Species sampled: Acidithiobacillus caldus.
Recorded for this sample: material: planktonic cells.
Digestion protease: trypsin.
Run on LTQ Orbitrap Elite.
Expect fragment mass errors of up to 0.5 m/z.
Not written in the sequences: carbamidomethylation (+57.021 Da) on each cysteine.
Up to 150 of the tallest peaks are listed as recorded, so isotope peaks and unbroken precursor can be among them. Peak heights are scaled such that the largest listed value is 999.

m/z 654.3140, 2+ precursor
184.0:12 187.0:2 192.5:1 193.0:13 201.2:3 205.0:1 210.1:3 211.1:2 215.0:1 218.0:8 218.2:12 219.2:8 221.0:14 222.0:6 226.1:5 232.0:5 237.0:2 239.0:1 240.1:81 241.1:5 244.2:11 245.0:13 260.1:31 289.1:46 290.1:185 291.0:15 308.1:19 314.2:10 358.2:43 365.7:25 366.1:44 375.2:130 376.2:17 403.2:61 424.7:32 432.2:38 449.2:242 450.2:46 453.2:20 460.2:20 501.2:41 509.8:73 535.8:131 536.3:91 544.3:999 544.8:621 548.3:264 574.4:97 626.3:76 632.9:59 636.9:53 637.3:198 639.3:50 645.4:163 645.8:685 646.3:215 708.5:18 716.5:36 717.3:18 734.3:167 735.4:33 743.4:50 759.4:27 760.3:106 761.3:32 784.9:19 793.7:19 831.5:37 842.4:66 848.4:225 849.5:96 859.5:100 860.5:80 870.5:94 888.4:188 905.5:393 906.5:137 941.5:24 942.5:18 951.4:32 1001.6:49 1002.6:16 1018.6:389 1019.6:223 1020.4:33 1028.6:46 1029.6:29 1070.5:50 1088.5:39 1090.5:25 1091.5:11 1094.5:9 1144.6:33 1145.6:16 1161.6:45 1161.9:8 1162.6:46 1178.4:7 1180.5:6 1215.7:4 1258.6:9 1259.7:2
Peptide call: GYS(-18.01)LGNWVCAAK, probability 90%
Molecular formula: C59H86N16O16S; Backbone bonds with an ion: 10 of 11; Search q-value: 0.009; Source protein: Lysozyme C (LYZ, P00698)
Annotated peaks:
- y3, 289.1
- b3, 290.1
- a4, 375.2
- b4, 403.2
- y7^2, 424.7
- y4, 449.2
- y4+i, 450.2
- y8^2, 453.2
- y9^2, 509.8
- y10^2, 544.3
- y5, 548.3
- b6, 574.4
- precursor-H2O^2, 645.4
- y6, 734.3
- y6+i, 735.4
- b7-NH3, 743.4
- b7, 760.3
- b7+i, 761.3
- b8-NH3, 842.4
- y7, 848.4
- y7+i, 849.5
- b8, 859.5
- y8-NH3, 888.4
- y8, 905.5
- y8+i, 906.5
- y9, 1018.6
- y9+i, 1019.6
- y10-NH3, 1070.5
- b10, 1090.5
- b10+i, 1091.5
- b11-NH3, 1144.6
- b11-NH3+i, 1145.6
- b11, 1161.6